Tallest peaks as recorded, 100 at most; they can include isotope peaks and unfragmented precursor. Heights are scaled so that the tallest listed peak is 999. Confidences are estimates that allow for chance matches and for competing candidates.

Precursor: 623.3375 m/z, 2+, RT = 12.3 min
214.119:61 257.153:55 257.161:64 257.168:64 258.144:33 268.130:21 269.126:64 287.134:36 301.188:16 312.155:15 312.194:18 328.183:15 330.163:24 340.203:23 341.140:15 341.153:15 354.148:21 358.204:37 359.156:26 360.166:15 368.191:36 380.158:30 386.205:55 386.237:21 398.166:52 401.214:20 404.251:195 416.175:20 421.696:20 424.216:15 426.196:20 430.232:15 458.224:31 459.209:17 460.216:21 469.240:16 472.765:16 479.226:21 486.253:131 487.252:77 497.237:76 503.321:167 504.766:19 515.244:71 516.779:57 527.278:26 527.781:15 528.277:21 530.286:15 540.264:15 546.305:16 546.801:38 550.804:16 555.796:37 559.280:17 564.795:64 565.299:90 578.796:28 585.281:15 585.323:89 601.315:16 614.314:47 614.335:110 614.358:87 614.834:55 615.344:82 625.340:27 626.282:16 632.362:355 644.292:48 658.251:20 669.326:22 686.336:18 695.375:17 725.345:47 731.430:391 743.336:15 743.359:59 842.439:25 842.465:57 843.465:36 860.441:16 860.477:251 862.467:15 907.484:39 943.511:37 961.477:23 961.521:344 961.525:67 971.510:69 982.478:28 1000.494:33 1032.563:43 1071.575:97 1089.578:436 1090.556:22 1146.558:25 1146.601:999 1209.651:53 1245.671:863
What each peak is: 1146.601 = y(11)+ | 1245.671 = prec+ | 1089.578 = y(10)+ | 731.430 = y(6)+ | 632.362 = y(5)+ | 961.521 = y(8)+ | 860.477 = y(7)+ | 404.251 = y(3)+ | 503.321 = y(4)+ | 486.253 = internal-EVKE | 614.335 = prec-H2O++ | 1071.575 = y(10)-H2O+ | 565.299 = y(11)-NH3++ | 614.358 = y(5)-H2O+ | 487.252 = a(6)+ | 497.237 = b(6)-H2O+ | 515.244 = b(6)+ | 564.795 = y(11)-H2O++ | 214.119 = b(3)+ | 743.359 = b(8)+ | 516.779 = y(9)++ | 842.465 = y(7)-H2O+ | 614.834 = prec-H2O++ 13C | 386.205 = b(5)+ | 614.314 = b(7)+ | 725.345 = b(8)-H2O+ | 1032.563 = y(9)+ | 943.511 = y(8)-H2O+ | 287.134 = internal-GGAT | 368.191 = b(5)-H2O+ | 843.465 = y(7)-H2O+ 13C | 258.144 = y(2)-H2O+ | 359.156 = internal-GATE | 842.439 = b(9)+ | 386.237 = y(3)-H2O+ | 459.209 = internal-TEVE
Proposed sequence: VGGATEVEVKEK
Posterior probability: 0.99
PTMs: none; Calculated mass: 1244.6612 Da; Matched intensity: 75%; Backbone bonds with an ion: 9 of 11; Protein match: Chaperonin GroEL (groEL, P0CB35); Observed mass: 1244.660 Da; Order not fixed by the main ion series: K10-K12

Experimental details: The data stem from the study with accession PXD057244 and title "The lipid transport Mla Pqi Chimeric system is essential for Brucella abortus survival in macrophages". Species sampled: Brucella abortus. Experimental condition: material: cell lysate; extract: Strep-tag affinity pull-down of MpcA (MagStrep XT beads). Protein digestion was performed with trypsin. The peptides were measured on timsTOF Pro.